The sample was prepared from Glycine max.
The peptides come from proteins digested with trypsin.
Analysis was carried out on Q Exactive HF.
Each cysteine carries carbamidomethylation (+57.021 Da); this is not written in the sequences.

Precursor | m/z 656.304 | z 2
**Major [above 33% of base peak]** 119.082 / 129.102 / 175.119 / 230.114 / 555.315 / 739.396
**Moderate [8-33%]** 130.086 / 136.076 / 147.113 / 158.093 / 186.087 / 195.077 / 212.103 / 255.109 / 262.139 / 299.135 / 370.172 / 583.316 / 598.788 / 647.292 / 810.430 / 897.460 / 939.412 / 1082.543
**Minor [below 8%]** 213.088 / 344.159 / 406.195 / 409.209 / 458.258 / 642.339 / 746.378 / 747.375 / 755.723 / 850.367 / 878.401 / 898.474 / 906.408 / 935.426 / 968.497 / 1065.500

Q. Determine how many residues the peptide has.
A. 11 residues in total.

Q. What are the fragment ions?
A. 129.102 (y1-H2O) | 130.086 (y1-NH3) | 136.076 (Y immonium) | 147.113 (y1) | 255.109 (b2-NH3) | 262.139 (y2) | 406.195 (y4) | 583.316 (b5) | 598.788 (y10++) | 647.292 (parent-H2O++) | 746.378 (b6) | 906.408 (b7) | 939.412 (y8)

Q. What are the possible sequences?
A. DRTPLYCGSDK
Est. probability: 99%
Probable second peptide in the scan: TQNASAPSPPVDK (2+, m/z 656.33): 230.114 (b2) | 458.258 (y4) | 555.315 (y5) | 642.339 (y6) | 739.396 (y7) | 810.430 (y8) | 897.460 (y9) | 968.497 (y10) | 1082.543 (y11)